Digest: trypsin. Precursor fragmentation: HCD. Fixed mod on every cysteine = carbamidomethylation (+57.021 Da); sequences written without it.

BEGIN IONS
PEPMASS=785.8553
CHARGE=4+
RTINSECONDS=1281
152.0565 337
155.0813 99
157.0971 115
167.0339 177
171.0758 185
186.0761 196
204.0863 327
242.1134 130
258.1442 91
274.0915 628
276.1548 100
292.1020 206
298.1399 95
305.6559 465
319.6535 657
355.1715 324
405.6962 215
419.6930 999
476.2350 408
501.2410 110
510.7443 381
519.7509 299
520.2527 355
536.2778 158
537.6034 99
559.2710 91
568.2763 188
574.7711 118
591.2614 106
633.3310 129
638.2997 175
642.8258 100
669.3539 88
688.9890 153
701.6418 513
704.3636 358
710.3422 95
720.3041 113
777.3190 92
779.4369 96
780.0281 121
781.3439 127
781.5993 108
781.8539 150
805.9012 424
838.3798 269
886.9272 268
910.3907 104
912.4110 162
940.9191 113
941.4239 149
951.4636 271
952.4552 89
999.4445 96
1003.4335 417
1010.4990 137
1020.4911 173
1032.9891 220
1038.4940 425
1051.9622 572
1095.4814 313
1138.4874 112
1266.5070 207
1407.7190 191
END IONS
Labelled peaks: 419.69 (b7++), 319.65 (b5++), 1051.96 (y19++), 701.64 (y19+++), 1038.49 (b9), 1003.43 (y18++), 476.24 (b8++), 510.74 (b9-H2O++), 520.25 (b9++ isotope), 355.17 (b6++), 1095.48 (y20++), 519.75 (b9++), 951.46 (b8), 838.38 (b7), 1266.51 (y10), 568.28 (b10++), 638.30 (b5), 1020.49 (b9-H2O), 781.85 (precursor-NH3++++ isotope), 1010.50 (a9), 720.30 (y6), 1138.49 (b21-NH3++), 501.24 (b4), 781.60 (precursor-NH3++++), 591.26 (y5), 910.39 (y16-H2O++), 276.15 (y2), 298.14 (internal-PAE), 258.14 (y2-H2O), 559.27 (b10-H2O++)
Best hit: REQSHAEISPPAESGQAVEECKEEGEEK
Chance of being right: 90%
Modifications: only the fixed ones | Elemental formula: C127H202N38O53S | Calculated mass: 3139.4000 Da | Bond coverage: 11 of 27 | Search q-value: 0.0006 | Measured neutral mass: 3139.392 Da